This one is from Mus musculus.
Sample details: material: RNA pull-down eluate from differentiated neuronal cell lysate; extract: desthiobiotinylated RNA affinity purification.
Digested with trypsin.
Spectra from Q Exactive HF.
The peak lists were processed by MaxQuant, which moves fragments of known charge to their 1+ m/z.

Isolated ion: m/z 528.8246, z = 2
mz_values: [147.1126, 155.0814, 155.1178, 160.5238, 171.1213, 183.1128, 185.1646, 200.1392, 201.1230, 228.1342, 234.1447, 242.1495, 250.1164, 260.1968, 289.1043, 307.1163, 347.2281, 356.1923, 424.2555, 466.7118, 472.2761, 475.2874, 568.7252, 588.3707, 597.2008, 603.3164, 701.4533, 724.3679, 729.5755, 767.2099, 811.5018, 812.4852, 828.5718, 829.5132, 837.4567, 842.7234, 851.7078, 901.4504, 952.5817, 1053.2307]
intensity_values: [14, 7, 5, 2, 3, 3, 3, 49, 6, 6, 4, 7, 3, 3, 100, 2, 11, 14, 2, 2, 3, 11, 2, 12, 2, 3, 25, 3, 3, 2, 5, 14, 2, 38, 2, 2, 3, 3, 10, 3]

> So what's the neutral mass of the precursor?
1055.635 Da, i.e. (m/z − 1.00728) × 2.

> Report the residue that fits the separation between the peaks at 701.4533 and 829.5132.
The residue mass of glutamine (Q) is 128.0586, which matches the gap of 128.0599.

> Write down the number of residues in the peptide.
The peptide is 9 residues long.

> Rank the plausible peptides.
- NLQLIQSIK - 99%

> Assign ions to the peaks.
* 147.11 = y(1)
* 183.11 = int. SI-H2O
* 200.14 = a(2)
* 201.12 = int. SI
* 228.13 = b(2)
* 242.15 = int. LQ
* 260.20 = y(2)
* 347.23 = y(3)
* 356.19 = b(3)
* 475.29 = y(4)
* 588.37 = y(5)
* 701.45 = y(6)
* 811.50 = y(7)-H2O
* 812.49 = y(7)-NH3
* 829.51 = y(7)

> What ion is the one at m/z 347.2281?
Identity of m/z 347.2281: y(3) - the last 3 residues (SIK), charge 1+.

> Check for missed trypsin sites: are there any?
None were missed.